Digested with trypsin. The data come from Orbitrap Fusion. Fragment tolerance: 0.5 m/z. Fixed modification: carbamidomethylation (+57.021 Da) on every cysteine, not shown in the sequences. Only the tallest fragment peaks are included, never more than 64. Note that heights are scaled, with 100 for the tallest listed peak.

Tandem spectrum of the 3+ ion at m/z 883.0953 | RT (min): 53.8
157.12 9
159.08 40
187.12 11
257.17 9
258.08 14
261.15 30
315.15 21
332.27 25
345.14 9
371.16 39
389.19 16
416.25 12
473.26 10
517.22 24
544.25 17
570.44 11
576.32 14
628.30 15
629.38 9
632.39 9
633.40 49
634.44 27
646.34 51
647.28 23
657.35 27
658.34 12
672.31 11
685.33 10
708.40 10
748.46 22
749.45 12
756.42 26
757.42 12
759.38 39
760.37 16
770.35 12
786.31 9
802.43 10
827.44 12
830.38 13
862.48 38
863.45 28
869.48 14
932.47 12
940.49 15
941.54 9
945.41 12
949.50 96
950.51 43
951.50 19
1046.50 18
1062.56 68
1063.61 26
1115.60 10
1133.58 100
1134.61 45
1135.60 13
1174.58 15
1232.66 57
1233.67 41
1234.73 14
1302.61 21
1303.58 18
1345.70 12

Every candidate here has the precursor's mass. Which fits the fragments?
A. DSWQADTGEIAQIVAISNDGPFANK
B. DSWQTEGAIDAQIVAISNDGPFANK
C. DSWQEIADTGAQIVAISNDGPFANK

C, DSWQEIADTGAQIVAISNDGPFANK. Compare the matched b and y ions: 15 for A, 17 for B and 20 for C.

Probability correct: 99%
Matched peaks:
- W immonium, 159.08
- y2, 261.15
- y3, 332.27
- b3-18, 371.16
- b3, 389.19
- b4, 517.22
- y5, 576.32
- b5-18, 628.30
- y6, 633.40
- b5, 646.34
- b5 isotope, 647.28
- b13^2+, 708.40
- y7, 748.46
- y7 isotope, 749.45
- b6, 759.38
- b6 isotope, 760.37
- a7, 802.43
- b7, 830.38
- y8, 862.48
- y9-17, 932.47
- b8, 945.41
- y9, 949.50
- b9, 1046.50
- y10, 1062.56
- y10 isotope, 1063.61
- y11-18, 1115.60
- y11, 1133.58
- y11 isotope, 1134.61
- b11, 1174.58
- y12, 1232.66
- y12 isotope, 1233.67
- b12, 1302.61
- b12 isotope, 1303.58
- y13, 1345.70